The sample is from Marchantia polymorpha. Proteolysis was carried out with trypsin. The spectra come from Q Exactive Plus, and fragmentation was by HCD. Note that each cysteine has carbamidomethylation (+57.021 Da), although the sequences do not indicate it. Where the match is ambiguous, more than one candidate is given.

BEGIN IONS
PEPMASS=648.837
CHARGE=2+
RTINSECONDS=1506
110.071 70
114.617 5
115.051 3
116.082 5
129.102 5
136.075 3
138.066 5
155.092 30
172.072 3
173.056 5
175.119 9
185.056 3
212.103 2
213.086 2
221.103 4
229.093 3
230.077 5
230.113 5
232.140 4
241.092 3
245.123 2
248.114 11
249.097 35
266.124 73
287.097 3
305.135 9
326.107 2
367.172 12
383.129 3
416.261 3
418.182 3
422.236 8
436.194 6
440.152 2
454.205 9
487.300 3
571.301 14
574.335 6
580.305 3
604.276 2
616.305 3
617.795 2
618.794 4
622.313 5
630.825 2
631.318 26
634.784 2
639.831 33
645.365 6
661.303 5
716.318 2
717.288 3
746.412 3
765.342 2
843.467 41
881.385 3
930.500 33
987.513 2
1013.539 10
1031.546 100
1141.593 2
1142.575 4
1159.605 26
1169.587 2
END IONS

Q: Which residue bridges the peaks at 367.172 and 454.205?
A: The gap is 87.033, which matches serine (S), residue mass 87.032.

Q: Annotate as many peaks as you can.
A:
175.119  y1 +R
232.140  y2 +G
416.261  y4 +AL
487.300  y5 +A
574.335  y6 +S
645.365  y7 +A
746.412  y8 +T
843.467  y9 +P
422.236  y9^2+
930.500  y10 +S
1031.546  y11 +T
1159.605  y12 +Q
580.305  y12^2+
266.124  b2 +HQ
367.172  b3 +T
454.205  b4 +S
1013.539  y11-H2O
1141.593  y12-H2O
1142.575  y12-NH3
571.301  y12-H2O^2+
248.114  b2-H2O
249.097  b2-NH3
436.194  b4-H2O
639.831  precursor-H2O^2+
212.103  int QT-H2O
230.113  int QT
110.071  imm. H

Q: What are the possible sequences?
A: HQTSPTASAALGR
Estimated confidence: 99%

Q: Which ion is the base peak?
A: Peak at m/z 1031.546, assigned y11: the last 11 residues (TSPTASAALGR), charge 1+.

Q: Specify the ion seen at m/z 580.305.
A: Ion: y12^2+. m/z: 580.305. Corresponds to the last 12 residues (QTSPTASAALGR), charge 2+.

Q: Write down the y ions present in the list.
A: y1, y2, y4, y5, y6, y7, y8, y9, y10, y11 and y12.

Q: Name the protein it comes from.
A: Uncharacterized protein (AXG93_115s1610, A0A176W5X2), residues 125 to 137; it is shared, with other genes numbering 1.